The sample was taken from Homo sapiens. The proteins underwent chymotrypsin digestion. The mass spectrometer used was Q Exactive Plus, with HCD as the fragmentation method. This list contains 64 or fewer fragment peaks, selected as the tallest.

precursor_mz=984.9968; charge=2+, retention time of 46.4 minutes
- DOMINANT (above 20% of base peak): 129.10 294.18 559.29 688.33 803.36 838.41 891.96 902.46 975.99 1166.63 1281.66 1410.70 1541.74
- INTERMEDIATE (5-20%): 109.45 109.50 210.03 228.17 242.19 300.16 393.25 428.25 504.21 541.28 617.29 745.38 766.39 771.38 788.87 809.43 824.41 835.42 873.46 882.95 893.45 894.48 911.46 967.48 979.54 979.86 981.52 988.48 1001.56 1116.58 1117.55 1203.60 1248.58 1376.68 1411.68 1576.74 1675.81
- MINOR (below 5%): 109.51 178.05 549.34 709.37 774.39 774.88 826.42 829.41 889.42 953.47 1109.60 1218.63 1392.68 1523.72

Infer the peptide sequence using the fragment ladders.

The neutral mass of the precursor (m/z 984.9968, 2+) is 1967.979 Da.

y ions read from the C-terminal end; the starting point is water plus a proton (19.018):
y2 294.18: +275.16 = a gap (could be F + K, in either order)
y3 393.25: +99.07 = V
y(n) 549.34: +156.09 = a gap (could be R, or G + V, in either order)
y(n) 709.37: +160.03 = C(+57.02)
y(n) 766.39: +57.02 = G
y(n) 894.48: +128.09 = K
y(n) 981.52: +87.04 = S
y(n) 1109.60: +128.08 = K
y(n) 1166.63: +57.03 = G
y(n) 1281.66: +115.03 = a mass that would fit D
y(n) 1410.70: +129.04 = E
y(n) 1541.74: +131.04 = M
From the last y ion to the intact peptide (MH+): 427.25 = an unresolved gap

b ladder as read from the N-terminus, with a proton (1.007) as the base:
b(n) 300.16: +299.15 = a gap (could be L/I + W, in either order)
b(n) 428.25: +128.09 = K
b(n) 559.29: +131.04 = M
b(n) 688.33: +129.04 = E
b(n) 803.36: +115.03 = a mass that would fit D
b(n) 988.48: +185.12 = a gap (could be G + K, in either order)
b(n) 1203.60: +215.12 = a gap (could be K + S, in either order)
b(n) 1576.74: +373.14 = an unresolved gap
b(n) 1675.81: +99.07 = V
Step from the final b ion to the whole peptide (MH+ - H2O): 275.17 = a gap (could be F + K, in either order)

That gives [299.15]KME[115.03]GKSKGC(cam)[156.09]V[275.16]; these steps do not settle the rest.

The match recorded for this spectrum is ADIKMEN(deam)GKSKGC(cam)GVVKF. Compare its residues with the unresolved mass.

Gap 299.15 -> ADI (299.148)
Gap 115.03 -> N(deam) (115.027)
Gap 156.09 -> GV (156.090)
Gap 275.16 -> KF (275.163)
Peptide mass: 1967.981 Da (calculated).

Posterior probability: 99%
Identified fragments:
228.17 → VK internal
242.19 → IK internal
294.18 → y2
300.16 → b3
393.25 → y3
428.25 → b4
504.21 → KMEN(deam) internal
541.28 → b5-H2O
549.34 → y5
559.29 → b5
688.33 → b6
709.37 → y6
766.39 → y7
771.38 → y14++
788.87 → b15++
803.36 → b7
826.42 → y15-H2O++
829.41 → b16-H2O++
835.42 → y15++
838.41 → b16++
882.95 → y16-H2O++
891.96 → y16++
893.45 → b17-H2O++
894.48 → y8
902.46 → b17++
975.99 → prec-H2O++
981.52 → y9
988.48 → b9
1109.60 → y10
1166.63 → y11
1203.60 → b11
1281.66 → y12
1392.68 → y13-H2O
1410.70 → y13
1523.72 → y14-H2O
1541.74 → y14
1576.74 → b15
1675.81 → b16